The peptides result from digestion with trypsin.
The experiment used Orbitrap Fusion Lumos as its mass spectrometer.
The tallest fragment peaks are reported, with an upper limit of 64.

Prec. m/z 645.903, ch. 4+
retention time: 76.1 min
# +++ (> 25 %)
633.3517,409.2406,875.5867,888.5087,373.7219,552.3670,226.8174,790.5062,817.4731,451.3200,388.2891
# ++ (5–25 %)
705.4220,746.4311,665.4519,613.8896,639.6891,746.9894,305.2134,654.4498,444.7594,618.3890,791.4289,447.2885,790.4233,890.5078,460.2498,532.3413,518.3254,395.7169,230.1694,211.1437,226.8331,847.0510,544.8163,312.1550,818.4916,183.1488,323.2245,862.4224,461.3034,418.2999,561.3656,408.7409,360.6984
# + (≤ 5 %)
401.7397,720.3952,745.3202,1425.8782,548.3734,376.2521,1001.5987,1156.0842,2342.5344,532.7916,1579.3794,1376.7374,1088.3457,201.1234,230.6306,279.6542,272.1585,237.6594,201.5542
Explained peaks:
- b4, 633.35
- y5, 875.59
- b7, 888.51
- y2, 552.37
- y9++, 790.51
- b6, 817.47
- y1, 451.32
- internal SGQK(+304.21), 705.42
- b5, 746.43
- y3, 665.45
- y8++, 746.99
- cleaved tag, 305.21
- y6++, 654.45
- internal GQK(+304.21), 618.39
- b2, 447.29
- b3, 518.33
- internal PL, 211.14
- y10++, 847.05
- internal PL-CO, 183.15
- internal QK(+304.21), 561.37
- b1, 376.25
- b8, 1001.60
- internal IS, 201.12
- internal AIS, 272.16
Possible sequences: {"(+304.21)-AAADLAAISGQK(+304.21)PLITK(+304.21)": "firm, 99%"}
Theoretical neutral mass: 2579.5832 Da
Explained intensity: 57%
Bonds covered: 14 of 16
Precursor neutral mass: 2579.583 Da
Cleavage: one end was not made by the enzyme
Order not shown by the fragments: G10-Q11, P13-L14